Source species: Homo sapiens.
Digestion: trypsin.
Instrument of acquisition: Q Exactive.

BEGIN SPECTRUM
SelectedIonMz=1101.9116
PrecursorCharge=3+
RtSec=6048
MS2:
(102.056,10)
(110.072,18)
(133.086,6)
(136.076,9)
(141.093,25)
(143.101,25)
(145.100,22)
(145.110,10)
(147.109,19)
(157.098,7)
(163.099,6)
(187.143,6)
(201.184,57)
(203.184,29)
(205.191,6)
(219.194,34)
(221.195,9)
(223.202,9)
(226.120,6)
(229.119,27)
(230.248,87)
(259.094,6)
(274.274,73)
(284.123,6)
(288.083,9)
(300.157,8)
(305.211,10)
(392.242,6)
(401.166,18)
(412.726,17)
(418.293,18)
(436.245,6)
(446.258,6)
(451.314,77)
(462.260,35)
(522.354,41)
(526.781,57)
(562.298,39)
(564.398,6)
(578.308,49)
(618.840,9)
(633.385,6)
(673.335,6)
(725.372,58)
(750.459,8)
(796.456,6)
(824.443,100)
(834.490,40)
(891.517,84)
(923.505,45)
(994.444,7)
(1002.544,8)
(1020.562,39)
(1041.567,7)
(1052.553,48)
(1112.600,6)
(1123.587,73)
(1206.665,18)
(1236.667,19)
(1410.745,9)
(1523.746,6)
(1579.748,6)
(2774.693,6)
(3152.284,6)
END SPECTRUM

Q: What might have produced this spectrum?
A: (itraq8)-SADFVVEAIGDDVGTLGFSVEGPSQAK(itraq8)
Confidence: 0.99

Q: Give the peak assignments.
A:
y1 +K(itraq8): 451.314
y2 +A: 522.354
y5 +PSQ: 834.490
y6 +G: 891.517
y6++: 446.258
y7 +E: 1020.562
y9 +SV: 1206.665
y11 +GF: 1410.745
b1 +(itraq8)-S: 392.242
b3 +AD: 578.308
b4 +F: 725.372
b5 +V: 824.443
b6 +V: 923.505
b7 +E: 1052.553
b8 +A: 1123.587
b9 +I: 1236.667
b12 +GDD: 1523.746
y3-NH3: 633.385
y7-H2O: 1002.544
internal VG: 157.098
internal VE: 229.119
internal EGP: 284.123
internal GDD: 288.083
internal IGDD: 401.166
E immonium: 102.056
whole tag: 305.211

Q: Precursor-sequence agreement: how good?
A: With a calculated m/z of 1101.9117, the error comes to -0.1 ppm.

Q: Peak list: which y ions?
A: y1, y2, y5, y6, y7, y9 and y11.